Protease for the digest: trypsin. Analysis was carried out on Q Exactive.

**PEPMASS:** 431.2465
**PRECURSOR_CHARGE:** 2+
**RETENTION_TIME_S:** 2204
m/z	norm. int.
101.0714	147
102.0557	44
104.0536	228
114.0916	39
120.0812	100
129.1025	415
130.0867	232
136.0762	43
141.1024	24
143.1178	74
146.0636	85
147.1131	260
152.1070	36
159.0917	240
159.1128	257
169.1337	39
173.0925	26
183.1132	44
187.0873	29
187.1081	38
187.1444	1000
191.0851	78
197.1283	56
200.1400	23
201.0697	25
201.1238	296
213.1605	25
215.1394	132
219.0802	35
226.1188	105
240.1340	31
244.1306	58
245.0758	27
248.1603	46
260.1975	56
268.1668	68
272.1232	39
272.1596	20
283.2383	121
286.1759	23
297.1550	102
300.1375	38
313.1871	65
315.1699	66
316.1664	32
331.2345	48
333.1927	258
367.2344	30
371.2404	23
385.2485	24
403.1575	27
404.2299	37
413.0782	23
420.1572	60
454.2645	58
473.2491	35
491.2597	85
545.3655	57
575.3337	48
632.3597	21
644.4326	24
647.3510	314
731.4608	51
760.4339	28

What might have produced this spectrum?
TLGVSAWK [99%]

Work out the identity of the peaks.
  147.11 y1
  333.19 y2
  404.23 y3
  491.26 y4
  647.35 y6
  760.43 y7
  215.14 b2
  272.16 b3
  129.10 y1-H2O
  130.09 y1-NH3
  316.17 y2-NH3
  473.25 y4-H2O
  197.13 b2-H2O
  187.14 a2
  159.11 internal-VS-CO
  187.11 internal-VS
  226.12 internal-GVS-H2O
  244.13 internal-GVS
  159.09 imm W